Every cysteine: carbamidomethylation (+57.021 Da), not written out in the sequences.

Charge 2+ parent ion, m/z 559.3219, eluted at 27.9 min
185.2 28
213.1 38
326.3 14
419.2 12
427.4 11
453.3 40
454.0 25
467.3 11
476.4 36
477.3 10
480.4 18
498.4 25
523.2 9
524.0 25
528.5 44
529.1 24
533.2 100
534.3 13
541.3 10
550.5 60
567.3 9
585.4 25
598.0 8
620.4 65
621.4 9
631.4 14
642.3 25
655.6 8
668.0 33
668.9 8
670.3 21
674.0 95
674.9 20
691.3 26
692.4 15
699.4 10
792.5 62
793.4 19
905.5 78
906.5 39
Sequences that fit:
- VIITASGGPFR | 99%
Elemental formula: C51H84N14O14
Theoretical neutral mass: 1116.6291 Da
Precursor mass error: +0.1 ppm
Explained intensity: 69%
Bonds covered: 7 of 10
Protein: 1-deoxy-D-xylulose 5-phosphate reductoisomerase (dxr, A0AAC9W466)
Organism: Eubacterium limosum
Residues the ladder does not order: V1-I2, P9-R11
Peak assignments:
| m/z | ion |
|---|---|
| 533.2 | y_5 |
| 905.5 | y_9 |
| 620.4 | y_6 |
| 792.5 | y_8 |
| 550.5 | parent-H2O++ |
| 453.3 | y_9++ |
| 906.5 | y_9 iso1 |
| 213.1 | b_2 |
| 476.4 | y_4 |
| 185.2 | a_2 |
| 691.3 | y_7 |
| 642.3 | b_7 |
| 585.4 | b_6 |
| 498.4 | b_5 |
| 793.4 | y_8 iso1 |
| 480.4 | b_5-H2O |
| 692.4 | y_7 iso1 |
| 326.3 | b_3 |
| 534.3 | y_5 iso1 |
| 419.2 | y_3 |
| 427.4 | b_4 |
| 699.4 | b_8 |
| 477.3 | y_4 iso1 |
| 621.4 | y_6 iso1 |
| 567.3 | b_6-H2O |

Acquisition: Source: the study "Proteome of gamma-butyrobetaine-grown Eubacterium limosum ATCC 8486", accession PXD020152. Organism(s): Eubacterium limosum. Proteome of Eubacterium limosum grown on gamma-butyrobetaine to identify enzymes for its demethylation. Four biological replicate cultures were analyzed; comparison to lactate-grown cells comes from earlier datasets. The sample: strain: ATCC 8486; genome: CP019962.1; material: cells; treatment: gamma-butyrobetaine as growth substrate; dose: 50 mM; medium: defined anaerobic low salt medium. Cleaved with trypsin. Analysis was carried out on Orbitrap Fusion. Fragment m/z values are accurate only to about 0.5.